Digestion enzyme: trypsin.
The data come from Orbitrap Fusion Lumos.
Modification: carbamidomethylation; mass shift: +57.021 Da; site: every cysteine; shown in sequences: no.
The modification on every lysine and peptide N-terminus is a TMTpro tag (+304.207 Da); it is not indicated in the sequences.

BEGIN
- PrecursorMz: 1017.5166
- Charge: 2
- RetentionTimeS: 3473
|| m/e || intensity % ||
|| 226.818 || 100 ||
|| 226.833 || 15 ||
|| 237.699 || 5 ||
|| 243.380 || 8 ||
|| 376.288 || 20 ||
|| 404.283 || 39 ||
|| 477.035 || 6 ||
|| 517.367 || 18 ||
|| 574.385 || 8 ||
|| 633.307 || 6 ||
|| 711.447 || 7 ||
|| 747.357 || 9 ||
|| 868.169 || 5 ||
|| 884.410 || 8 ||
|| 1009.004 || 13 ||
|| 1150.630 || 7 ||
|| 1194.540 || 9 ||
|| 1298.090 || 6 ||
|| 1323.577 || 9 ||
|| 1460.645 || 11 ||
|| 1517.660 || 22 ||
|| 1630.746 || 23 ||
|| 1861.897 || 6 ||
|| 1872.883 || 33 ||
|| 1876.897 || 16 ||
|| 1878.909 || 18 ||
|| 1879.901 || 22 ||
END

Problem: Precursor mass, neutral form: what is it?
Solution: M = (m/z − 1.00728) × 2 = 2033.019 Da.

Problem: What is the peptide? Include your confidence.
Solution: VIGHEYFHNWTGNR
Posterior probability: 0.99

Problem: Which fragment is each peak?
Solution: a1 376.288 | b1 404.283 | b2 517.367 | b3 574.385 | y5 633.307 | b4 711.447 | y6 747.357 | y7 884.410 | parent-NH3 2+ 1009.004 | b7 1150.630 | y9 1194.540 | y10 1323.577 | y11 1460.645 | y12 1517.660 | y13 1630.746

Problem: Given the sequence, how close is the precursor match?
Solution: Theoretical m/z 1017.5169; mass error -0.3 ppm.

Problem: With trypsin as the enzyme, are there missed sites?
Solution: None were missed.

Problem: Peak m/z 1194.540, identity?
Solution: m/z 1194.540 is labelled y9, which refers to the last 9 residues (YFHNWTGNR), charge 1+.

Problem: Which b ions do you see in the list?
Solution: b1, b2, b3, b4 and b7.